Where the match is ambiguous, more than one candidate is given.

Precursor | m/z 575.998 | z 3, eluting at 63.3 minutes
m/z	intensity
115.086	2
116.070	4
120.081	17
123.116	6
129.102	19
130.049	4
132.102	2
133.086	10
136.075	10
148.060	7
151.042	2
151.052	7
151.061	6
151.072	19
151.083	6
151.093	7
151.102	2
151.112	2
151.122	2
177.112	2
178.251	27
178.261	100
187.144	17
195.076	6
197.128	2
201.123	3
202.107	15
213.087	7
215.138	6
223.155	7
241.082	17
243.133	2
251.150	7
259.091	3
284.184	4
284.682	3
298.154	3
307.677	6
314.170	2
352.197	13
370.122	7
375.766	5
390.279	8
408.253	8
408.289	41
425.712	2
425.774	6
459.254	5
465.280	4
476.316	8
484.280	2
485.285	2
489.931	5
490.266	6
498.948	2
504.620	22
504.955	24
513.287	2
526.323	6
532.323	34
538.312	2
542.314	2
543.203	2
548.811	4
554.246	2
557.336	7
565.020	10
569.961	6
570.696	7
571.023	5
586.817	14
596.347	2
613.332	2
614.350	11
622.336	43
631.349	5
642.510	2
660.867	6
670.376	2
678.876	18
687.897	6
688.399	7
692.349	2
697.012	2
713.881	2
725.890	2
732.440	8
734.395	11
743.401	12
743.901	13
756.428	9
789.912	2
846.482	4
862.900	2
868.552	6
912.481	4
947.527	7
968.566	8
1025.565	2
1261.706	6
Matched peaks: 532.323 [y4+], 504.955 [y12+++ isotope], 504.620 [y12+++], 120.081 [imm F], 187.144 [a2+], 352.197 [b3+], 756.428 [y12++], 732.440 [y6+], 688.399 [y11++ isotope], 947.527 [y8+], 687.897 [y11++], 1261.706 [y10+], 215.138 [b2+], 631.349 [y10++], 846.482 [y7+], 465.280 [b4+], 197.128 [b2-H2O+], 538.312 [y9++], 542.314 [y13+++]
Rank 1: TLHIWKTNSLPLRF, likely, 75%; alternatively TIHIWKTNSLPLRF, unlikely, 25%
These differ only by I and L, which have the same mass.
Neutral mass: 1724.972 Da

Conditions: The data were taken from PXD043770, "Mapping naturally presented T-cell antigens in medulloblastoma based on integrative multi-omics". The analysed material came from Homo sapiens. Conditions of this sample: material: brain tumor tissue; clinical group: medulloblastoma; extract: HLA class II immunoprecipitation (Tü39 and L243). Protease treatment was omitted before the peptides were measured. The instrument was Orbitrap Fusion Lumos, and the fragmentation method was HCD.